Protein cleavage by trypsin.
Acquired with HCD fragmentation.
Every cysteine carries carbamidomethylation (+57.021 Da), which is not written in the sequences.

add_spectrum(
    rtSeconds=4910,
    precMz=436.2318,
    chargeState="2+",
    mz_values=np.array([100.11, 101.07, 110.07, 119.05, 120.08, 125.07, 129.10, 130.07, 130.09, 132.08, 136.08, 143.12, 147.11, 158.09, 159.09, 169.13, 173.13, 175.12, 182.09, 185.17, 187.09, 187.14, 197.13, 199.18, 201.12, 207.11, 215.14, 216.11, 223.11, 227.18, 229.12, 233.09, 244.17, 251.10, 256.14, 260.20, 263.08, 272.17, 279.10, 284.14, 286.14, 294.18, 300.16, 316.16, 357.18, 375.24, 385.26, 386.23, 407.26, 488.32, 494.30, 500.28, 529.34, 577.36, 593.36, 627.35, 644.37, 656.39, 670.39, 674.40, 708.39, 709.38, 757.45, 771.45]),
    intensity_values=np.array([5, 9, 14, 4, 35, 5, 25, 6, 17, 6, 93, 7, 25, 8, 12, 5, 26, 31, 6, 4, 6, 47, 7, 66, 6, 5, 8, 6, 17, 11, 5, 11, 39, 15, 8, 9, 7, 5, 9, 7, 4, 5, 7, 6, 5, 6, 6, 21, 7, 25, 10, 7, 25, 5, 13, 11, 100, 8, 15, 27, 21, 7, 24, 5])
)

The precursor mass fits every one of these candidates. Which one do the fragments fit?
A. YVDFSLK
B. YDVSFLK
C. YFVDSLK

Final answer: B, YDVSFLK. Matched b and y ions per candidate: 4 for A, 7 for B and 3 for C.

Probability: 99%
What each peak is: y1 (147.11), y2 (260.20), y3 (407.26), y4 (494.30), y5 (593.36), y6 (708.39), b2 (279.10), y1-H2O (129.10), y1-NH3 (130.09), a2 (251.10), F immonium (120.08), Y immonium (136.08)